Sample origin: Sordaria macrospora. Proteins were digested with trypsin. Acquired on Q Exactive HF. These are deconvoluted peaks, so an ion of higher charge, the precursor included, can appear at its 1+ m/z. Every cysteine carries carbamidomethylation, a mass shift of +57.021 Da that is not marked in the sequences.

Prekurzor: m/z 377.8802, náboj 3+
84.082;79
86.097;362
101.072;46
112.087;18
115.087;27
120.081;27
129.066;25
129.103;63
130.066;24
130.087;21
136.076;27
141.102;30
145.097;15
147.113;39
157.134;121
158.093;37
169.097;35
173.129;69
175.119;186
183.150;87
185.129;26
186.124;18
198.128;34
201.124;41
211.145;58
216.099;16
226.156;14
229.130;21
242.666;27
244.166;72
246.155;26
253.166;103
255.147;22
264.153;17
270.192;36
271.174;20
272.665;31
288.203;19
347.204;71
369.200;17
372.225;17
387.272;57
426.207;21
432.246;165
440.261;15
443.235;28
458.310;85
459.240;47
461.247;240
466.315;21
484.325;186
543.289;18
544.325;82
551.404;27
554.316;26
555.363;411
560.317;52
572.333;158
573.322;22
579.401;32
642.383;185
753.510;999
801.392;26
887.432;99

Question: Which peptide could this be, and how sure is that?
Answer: KGSWLVNTAR [almost certain]

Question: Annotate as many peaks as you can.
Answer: y1 at 175.119 | y2 at 246.155 | y3 at 347.204 | y4 at 461.247 | y5 at 560.317 | b2 at 186.124 | b4 at 459.240 | y1-NH3 at 158.093 | y2-NH3 at 229.130 | y4-H2O at 443.235 | y5-NH3 at 543.289 | b2-NH3 at 169.097 | b3-H2O at 255.147 | b5-H2O at 554.316 | Imm-K-NH3 at 84.082 | Imm-L/I at 86.097 | Imm-R-NH3 at 112.087

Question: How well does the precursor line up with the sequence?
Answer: The expected m/z is 377.8805, making the error -0.8 ppm.

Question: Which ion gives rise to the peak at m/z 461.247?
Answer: The ion observed at m/z 461.247 is y4. It represents the last 4 residues (NTAR), charge 1+.

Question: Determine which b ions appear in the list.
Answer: b2 and b4.

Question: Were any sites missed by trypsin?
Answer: The peptide has 1, after K1.